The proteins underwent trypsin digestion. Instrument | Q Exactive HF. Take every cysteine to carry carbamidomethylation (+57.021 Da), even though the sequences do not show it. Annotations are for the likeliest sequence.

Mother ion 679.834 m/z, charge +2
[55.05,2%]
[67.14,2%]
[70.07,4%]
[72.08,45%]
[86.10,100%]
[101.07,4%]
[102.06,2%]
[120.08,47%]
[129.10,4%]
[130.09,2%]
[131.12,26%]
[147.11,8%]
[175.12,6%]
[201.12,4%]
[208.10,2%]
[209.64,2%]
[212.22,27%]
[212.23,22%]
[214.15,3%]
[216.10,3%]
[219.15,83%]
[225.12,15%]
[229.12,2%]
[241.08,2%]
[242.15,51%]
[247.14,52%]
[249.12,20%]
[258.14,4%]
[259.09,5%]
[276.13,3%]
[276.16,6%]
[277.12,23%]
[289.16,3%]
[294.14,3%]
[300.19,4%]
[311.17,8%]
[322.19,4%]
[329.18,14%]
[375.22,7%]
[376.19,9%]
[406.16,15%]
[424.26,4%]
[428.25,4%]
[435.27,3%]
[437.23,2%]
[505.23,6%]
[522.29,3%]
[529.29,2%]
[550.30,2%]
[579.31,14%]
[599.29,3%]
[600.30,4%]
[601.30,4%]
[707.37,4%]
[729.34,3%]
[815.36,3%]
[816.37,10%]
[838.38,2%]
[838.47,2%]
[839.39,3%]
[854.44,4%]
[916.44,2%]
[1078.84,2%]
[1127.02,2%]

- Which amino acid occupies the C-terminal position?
  That is lysine (K).

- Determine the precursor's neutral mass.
  Mass (neutral) 1357.653 Da, computed as (m/z − 1.00728) × 2.

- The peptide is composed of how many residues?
  11 residues in total.

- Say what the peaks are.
  m/z 72.08: V immonium
m/z 101.07: Q immonium
m/z 102.06: E immonium
m/z 120.08: F immonium
m/z 129.10: y1-18
m/z 130.09: y1-17
m/z 147.11: y1
m/z 219.15: a2
m/z 247.14: b2
m/z 258.14: y2-18
m/z 276.16: y2
m/z 375.22: y3
m/z 376.19: b3
m/z 406.16: internal FEE
m/z 505.23: b4
m/z 522.29: y4
m/z 579.31: y5
m/z 707.37: y6
m/z 854.44: y7

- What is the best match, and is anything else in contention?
  VFEEFQGFVEK (99%)
Likely co-fragmented peptide: IQSLVSEYFGGR (2+), giving y1 175.12, b2 242.15, y3 289.16, b3 329.18, y5 599.29, y7 815.36